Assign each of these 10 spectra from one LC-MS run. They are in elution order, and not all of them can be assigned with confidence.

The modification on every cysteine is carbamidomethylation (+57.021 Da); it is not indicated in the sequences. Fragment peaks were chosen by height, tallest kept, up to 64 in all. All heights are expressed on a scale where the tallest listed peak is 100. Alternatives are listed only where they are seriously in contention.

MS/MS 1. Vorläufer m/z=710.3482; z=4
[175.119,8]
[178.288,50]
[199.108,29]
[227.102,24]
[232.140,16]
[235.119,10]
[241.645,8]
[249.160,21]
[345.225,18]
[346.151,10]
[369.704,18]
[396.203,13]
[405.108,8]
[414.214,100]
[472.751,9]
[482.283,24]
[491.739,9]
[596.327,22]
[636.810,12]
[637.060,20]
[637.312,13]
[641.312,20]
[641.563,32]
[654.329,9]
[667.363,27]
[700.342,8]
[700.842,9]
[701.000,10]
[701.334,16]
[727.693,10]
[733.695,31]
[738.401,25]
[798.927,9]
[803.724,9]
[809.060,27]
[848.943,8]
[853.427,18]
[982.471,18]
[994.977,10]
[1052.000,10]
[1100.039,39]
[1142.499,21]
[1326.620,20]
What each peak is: {"b3": 414.214, "y20 2+": 1100.039, "y23 4+ iso1": 641.563, "y20 3+": 733.695, "int(PE-CO)": 199.108, "y22 3+": 809.060, "y6": 667.363, "y7": 738.401, "int(PE)": 227.102, "y4": 482.283, "y5": 596.327, "y10": 1142.499, "a2": 249.160, "y23 4+": 641.312, "y12": 1326.620, "y9": 982.471, "y7 2+": 369.704, "y3": 345.225, "y8": 853.427, "y2": 232.140, "b18 3+ iso1": 701.334, "b3-H2O": 396.203, "int(HP)": 235.119, "b18 3+": 701.000, "y18 2+": 994.977, "b12 2+ iso1": 700.842, "y9 2+": 491.739, "int(CED)": 405.108, "y1": 175.119, "b12 2+": 700.342, "y4 2+": 241.645, "b15 2+": 848.943}
Best match: IYHPEPLTSHSHIALCEDAANHIGR
Probability correct: 99%
Mods: only the fixed ones; Bond coverage: 16 of 24; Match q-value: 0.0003

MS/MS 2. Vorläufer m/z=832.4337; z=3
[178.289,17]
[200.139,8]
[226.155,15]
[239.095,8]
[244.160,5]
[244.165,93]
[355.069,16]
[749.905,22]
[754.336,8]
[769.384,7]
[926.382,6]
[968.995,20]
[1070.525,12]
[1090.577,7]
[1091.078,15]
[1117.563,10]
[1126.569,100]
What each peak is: {"b20 2+": 1126.569, "y2": 244.165, "y2-H2O": 226.155, "y19 2+ iso1": 1091.078, "b20-H2O 2+": 1117.563, "b7": 754.336, "y19 2+": 1090.577, "b9": 926.382}
Best match: LSDSVHDGDRVEIYRPLIADPK
Probability correct: 60%

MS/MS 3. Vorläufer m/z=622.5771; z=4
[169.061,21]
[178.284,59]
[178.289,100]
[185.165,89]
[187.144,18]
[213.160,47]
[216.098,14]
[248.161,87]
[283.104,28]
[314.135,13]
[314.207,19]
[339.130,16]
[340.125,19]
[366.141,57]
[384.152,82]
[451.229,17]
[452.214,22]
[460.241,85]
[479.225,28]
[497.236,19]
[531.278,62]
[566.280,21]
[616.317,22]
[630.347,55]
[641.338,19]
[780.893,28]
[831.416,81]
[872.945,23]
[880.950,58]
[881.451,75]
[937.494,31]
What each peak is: {"int(LV-CO)": 185.165, "y2": 248.161, "y4": 460.241, "b4-H2O": 384.152, "y16 2+": 831.416, "y17 2+ iso1": 881.451, "y5": 531.278, "y17 2+": 880.950, "y6": 630.347, "int(LV)": 213.160, "y18 2+": 937.494, "b3-H2O": 283.104, "y15 2+": 780.893, "b2-H2O": 169.061, "b5-H2O": 497.236, "int(TLV)": 314.207, "int(NT)": 216.098, "int(PDT)": 314.135}
Best match: EGNTLVIVTADHAHASQIVAPDTK
Probability correct: 90%
Mods: none; Bond coverage: 8 of 23; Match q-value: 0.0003

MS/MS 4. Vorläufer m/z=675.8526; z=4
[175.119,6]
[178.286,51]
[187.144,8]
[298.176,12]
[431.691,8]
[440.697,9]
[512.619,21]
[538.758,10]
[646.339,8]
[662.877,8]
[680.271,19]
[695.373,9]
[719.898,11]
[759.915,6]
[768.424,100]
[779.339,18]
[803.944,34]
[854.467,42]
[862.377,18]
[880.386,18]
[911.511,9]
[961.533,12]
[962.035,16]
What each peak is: {"y14 2+": 768.424, "y16 2+": 854.467, "y15 2+": 803.944, "y14 3+": 512.619, "b5": 680.271, "b7": 880.386, "b6": 779.339, "b7-H2O": 862.377, "y18 2+ iso1": 962.035, "y18 2+": 961.533, "y13 2+": 719.898, "y12 2+": 662.877, "y14-NH3 2+": 759.915}
Best match: M[+15.9949]FQQEVTITAPNGLHTRPAAQFVK
Probability correct: 90%
Mods: oxidation on M1; Bond coverage: 8 of 23; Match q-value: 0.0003

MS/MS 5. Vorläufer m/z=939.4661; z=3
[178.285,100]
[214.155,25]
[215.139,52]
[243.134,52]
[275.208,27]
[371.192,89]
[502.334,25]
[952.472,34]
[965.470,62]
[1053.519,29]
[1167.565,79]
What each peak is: {"b3": 371.192, "y10": 1167.565, "y18 2+": 965.470, "a2": 215.139, "b2": 243.134, "y8": 952.472, "y9": 1053.519, "y2": 275.208, "y4": 502.334}
Best match: IEQLFQQPHDGVTGVNTGYDDLNKK
Probability correct: 90%
Mods: none; Bond coverage: 8 of 24; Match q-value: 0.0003

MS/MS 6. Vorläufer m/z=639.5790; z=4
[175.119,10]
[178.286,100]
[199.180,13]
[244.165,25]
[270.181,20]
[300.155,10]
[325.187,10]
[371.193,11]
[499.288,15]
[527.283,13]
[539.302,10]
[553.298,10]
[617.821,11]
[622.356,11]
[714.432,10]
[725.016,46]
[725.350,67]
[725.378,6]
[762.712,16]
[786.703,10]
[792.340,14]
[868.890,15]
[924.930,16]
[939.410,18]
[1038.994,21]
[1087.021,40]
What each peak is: {"y18 3+ iso1": 725.350, "y18 3+": 725.016, "y18 2+": 1087.021, "b3": 270.181, "y8": 939.410, "y15 2+": 924.930, "y19 3+": 762.712, "y7": 792.340, "int(LPN)": 325.187, "y1": 175.119}
Best match: VGLLPNLINRYPHEFSGGQCQR
Probability correct: 90%
Mods: only the fixed ones; Bond coverage: 6 of 21; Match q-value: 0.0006

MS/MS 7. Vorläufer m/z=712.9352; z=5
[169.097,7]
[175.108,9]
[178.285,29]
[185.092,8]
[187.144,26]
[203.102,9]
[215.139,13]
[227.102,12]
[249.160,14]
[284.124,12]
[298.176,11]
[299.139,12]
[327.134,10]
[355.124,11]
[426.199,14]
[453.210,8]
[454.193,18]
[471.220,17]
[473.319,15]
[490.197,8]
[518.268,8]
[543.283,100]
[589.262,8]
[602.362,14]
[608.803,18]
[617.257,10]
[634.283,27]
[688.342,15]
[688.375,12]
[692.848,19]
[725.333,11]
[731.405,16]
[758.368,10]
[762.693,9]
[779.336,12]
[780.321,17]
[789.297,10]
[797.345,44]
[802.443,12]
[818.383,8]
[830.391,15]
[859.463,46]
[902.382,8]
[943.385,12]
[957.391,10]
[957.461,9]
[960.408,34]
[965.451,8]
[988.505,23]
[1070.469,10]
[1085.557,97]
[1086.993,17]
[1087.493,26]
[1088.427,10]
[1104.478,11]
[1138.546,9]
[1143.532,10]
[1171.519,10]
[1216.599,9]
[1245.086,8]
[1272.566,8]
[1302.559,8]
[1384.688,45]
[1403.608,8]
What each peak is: {"y10 2+": 543.283, "y10": 1085.557, "y8": 859.463, "y13": 1384.688, "b6": 797.345, "b7": 960.408, "b5": 634.283, "int(IT-CO)": 187.144, "y19 2+ iso1": 1087.493, "y9": 988.505, "y13 2+": 692.848, "y11 2+": 608.803, "b4-NH3": 454.193, "b4": 471.220, "y19 2+": 1086.993, "b6-NH3": 780.321, "y6": 731.405, "y4": 473.319, "y5": 602.362, "int(IT)": 215.139, "int(YY-CO)": 299.139, "y7": 802.443, "b7-NH3": 943.385, "int(PEG)": 284.124, "int(PE)": 227.102, "b6-H2O": 779.336, "b3-NH3": 355.124, "y14 2+": 758.368, "b5-NH3": 617.257, "y20 2+": 1143.532, "int(YY)": 327.134, "y20 3+": 762.693, "int(TT-CO)": 175.108, "y11": 1216.599, "int(TT)": 203.102, "b4-H2O": 453.210, "y15-NH3 2+": 818.383, "int(TT-H2O)": 185.092, "int(YYY)": 490.197, "int(VYYY)": 589.262, "y17 2+": 965.451, "int(PA)": 169.097}
Best match: QENVYYYITTLNENYHMPAMPEGAEEGIRK
Probability correct: 99%
Mods: none; Bond coverage: 17 of 29; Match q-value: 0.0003

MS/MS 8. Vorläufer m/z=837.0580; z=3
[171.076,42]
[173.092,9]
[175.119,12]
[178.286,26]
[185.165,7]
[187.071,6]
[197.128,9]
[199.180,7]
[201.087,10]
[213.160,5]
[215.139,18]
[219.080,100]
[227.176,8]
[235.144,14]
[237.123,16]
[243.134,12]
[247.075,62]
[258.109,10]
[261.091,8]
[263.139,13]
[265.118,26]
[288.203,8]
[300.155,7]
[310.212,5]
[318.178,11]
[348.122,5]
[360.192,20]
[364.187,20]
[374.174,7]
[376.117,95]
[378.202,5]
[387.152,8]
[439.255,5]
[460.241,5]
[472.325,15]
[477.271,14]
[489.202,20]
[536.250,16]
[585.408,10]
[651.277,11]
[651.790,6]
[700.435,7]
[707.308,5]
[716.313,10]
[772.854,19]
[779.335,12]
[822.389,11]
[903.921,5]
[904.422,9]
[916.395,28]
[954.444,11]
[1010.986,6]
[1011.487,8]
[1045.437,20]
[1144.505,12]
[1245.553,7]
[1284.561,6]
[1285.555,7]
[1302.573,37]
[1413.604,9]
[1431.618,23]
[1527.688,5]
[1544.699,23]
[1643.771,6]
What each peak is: {"a2": 219.080, "b3": 376.117, "b2": 247.075, "y12": 1302.573, "y8": 916.395, "int(TY)": 265.118, "y14": 1544.699, "y13": 1431.618, "b4": 489.202, "int(TYV)": 364.187, "y9": 1045.437, "int(LTY-H2O)": 360.192, "y14 2+": 772.854, "int(LT)": 215.139, "int(TY-CO)": 237.123, "y5": 536.250, "int(YV-CO)": 235.144, "int(LTYV)": 477.271, "int(YV)": 263.139, "int(EI)": 243.134, "y7": 779.335, "y10": 1144.505, "y3": 318.178, "y15 2+": 822.389, "y6": 651.277, "y17 2+": 954.444, "y13 2+": 716.313, "y13-H2O": 1413.604, "int(LT-H2O)": 197.128, "y16 2+ iso1": 904.422, "y18 2+ iso1": 1011.487, "int(ME)": 261.091, "int(IL)": 227.176, "int(LEG)": 300.155, "int(IL-CO)": 199.180, "int(VL-CO)": 185.165, "y11": 1245.553, "y12-NH3": 1285.555, "int(MEI)": 374.174, "int(EG)": 187.071, "y12-H2O": 1284.561, "y18 2+": 1010.986, "y12 2+": 651.790, "y15": 1643.771, "int(LTY)": 378.202, "y14-NH3": 1527.688, "int(VL)": 213.160, "a3": 348.122, "y16 2+": 903.921, "y13-H2O 2+": 707.308}
Best match: DMEILTYVLEGTVEHQDSMGNK
Probability correct: 99%
Mods: none; Bond coverage: 17 of 21; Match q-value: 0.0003

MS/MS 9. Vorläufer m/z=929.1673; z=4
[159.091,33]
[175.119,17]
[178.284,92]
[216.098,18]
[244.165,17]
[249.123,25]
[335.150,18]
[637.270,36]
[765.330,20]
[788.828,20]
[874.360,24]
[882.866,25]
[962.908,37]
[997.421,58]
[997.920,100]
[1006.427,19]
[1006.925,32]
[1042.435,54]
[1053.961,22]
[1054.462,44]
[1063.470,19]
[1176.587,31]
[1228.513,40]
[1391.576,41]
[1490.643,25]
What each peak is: {"b19-H2O 2+ iso1": 997.920, "b19-H2O 2+": 997.421, "y8": 1042.435, "b20-H2O 2+ iso1": 1054.462, "y10": 1391.576, "y9": 1228.513, "b18 2+": 962.908, "y5": 637.270, "Imm-W": 159.091, "b19 2+ iso1": 1006.925, "y11": 1490.643, "b16-H2O 2+": 882.866, "b20-H2O 2+": 1053.961, "y6": 765.330, "b14-H2O 2+": 788.828, "b19 2+": 1006.427, "y2": 335.150, "y1": 175.119}
Best match: M[+15.9949]YFLTAHHCGMGTASTAASIVVYWNYQNSTCR
Probability correct: 50%
Lower-ranked matches: MYFLTAHHCGM[+15.9949]GTASTAASIVVYWNYQNSTCR (40%)

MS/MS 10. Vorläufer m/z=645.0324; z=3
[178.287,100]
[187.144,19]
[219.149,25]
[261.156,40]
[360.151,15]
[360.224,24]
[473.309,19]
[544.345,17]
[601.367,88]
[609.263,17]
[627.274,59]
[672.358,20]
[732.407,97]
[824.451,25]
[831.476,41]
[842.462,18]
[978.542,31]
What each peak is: {"y7": 732.407, "y6": 601.367, "y8": 831.476, "y2": 261.156, "y9": 978.542, "b9-H2O": 824.451, "y3": 360.224, "b7": 672.358, "a2": 187.144, "y4": 473.309, "b9": 842.462, "y5": 544.345}
Best match: LTEGASILGLFVMGALVNK
Probability correct: 99%
Mods: none; Bond coverage: 10 of 18; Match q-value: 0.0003

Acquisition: The biological material was derived from Escherichia coli. The study develops and validates false-discovery-rate estimation for protein-protein interactions identified by crosslinking mass spectrometry in E. coli. In this dataset, complexes affinity-purified from E. coli K12 strains with endogenously SPA-tagged RpoB, NusG or YacL were crosslinked with the photoactivatable crosslinker sulfo-SDA. Crosslinked peptides were separated by size exclusion and acquired per fraction in duplicate injections to map the binding site of YacL on RNA polymerase. Sample details: run type: fraction series; strain: K12; material: affinity pull-down eluate from cell lysate; genotype: SPA-tagged yacL; treatment: anti-FLAG pull-down, bait YacL; extract: sulfo-SDA crosslinked tryptic peptides, peptide size exclusion fraction; fraction: SEC fraction 07. Enzyme used for proteolysis: trypsin. Recorded on Orbitrap Fusion Lumos.